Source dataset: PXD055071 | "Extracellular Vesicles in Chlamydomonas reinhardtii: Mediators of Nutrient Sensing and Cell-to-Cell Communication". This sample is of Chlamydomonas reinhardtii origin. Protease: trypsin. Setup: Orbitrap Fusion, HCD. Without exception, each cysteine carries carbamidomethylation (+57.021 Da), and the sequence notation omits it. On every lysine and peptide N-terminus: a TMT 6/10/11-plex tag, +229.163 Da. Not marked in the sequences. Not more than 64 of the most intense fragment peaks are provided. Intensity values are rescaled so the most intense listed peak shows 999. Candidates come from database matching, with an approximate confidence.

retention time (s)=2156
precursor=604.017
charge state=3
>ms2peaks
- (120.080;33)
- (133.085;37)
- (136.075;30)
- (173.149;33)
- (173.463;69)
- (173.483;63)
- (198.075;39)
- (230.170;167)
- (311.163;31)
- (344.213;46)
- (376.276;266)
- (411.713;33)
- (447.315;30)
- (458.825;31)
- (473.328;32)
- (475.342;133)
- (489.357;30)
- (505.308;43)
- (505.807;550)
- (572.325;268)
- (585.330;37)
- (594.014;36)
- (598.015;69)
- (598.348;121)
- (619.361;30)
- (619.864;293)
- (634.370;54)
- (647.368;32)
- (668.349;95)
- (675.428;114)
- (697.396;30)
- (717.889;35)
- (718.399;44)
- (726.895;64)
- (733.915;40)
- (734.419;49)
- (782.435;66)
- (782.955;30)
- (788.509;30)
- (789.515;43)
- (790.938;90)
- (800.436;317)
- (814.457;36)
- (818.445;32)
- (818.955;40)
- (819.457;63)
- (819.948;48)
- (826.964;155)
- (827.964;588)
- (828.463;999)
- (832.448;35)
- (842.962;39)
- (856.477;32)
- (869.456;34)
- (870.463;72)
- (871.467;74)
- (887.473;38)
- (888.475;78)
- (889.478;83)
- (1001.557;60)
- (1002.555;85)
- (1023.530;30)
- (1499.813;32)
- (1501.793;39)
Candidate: no peptide assigned
Precursor neutral mass: 1809.029 Da